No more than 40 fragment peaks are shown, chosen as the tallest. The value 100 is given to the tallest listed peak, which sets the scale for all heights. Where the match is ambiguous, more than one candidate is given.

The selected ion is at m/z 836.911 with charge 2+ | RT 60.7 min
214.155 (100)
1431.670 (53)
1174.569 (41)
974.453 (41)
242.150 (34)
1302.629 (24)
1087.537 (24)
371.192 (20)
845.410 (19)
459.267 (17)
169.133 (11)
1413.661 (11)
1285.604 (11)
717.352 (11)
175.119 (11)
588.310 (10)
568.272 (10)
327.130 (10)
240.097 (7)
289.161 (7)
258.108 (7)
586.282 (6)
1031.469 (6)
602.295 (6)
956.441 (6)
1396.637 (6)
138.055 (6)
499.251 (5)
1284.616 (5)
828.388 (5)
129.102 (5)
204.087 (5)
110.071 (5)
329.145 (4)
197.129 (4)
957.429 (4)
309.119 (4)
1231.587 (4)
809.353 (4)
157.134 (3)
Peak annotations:
| m/z | ion |
|---|---|
| 175.119 | y1+ +R |
| 289.161 | y2+ +N |
| 459.267 | y4+ +GL |
| 588.310 | y5+ +E |
| 717.352 | y6+ +E |
| 845.410 | y7+ +Q |
| 974.453 | y8+ +E |
| 1087.537 | y9+ +I |
| 1174.569 | y10+ +S |
| 1302.629 | y11+ +Q |
| 1431.670 | y12+ +E |
| 242.150 | b2+ +(cam)-AI |
| 371.192 | b3+ +E |
| 499.251 | b4+ +Q |
| 586.282 | b5+ +S |
| 956.441 | y8-H2O+ |
| 957.429 | y8-NH3+ |
| 1284.616 | y11-H2O+ |
| 1285.604 | y11-NH3+ |
| 1413.661 | y12-H2O+ |
| 568.272 | b5-H2O+ |
| 214.155 | a2+ |
| 240.097 | int EQ-H2O |
| 258.108 | int EQ |
Best match: (cam)-AIEQSIEQEEGLNR
Match confidence: more likely than not, 65%
Other candidates: none of these - less likely, 35%

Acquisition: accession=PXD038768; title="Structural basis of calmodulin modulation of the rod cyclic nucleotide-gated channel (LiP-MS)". Species of origin: Bos taurus. Sample conditions: material: rod outer segment membranes. Protein cleavage by trypsin. The fragmentation method was HCD, and the measurements were made on Orbitrap Exploris 480.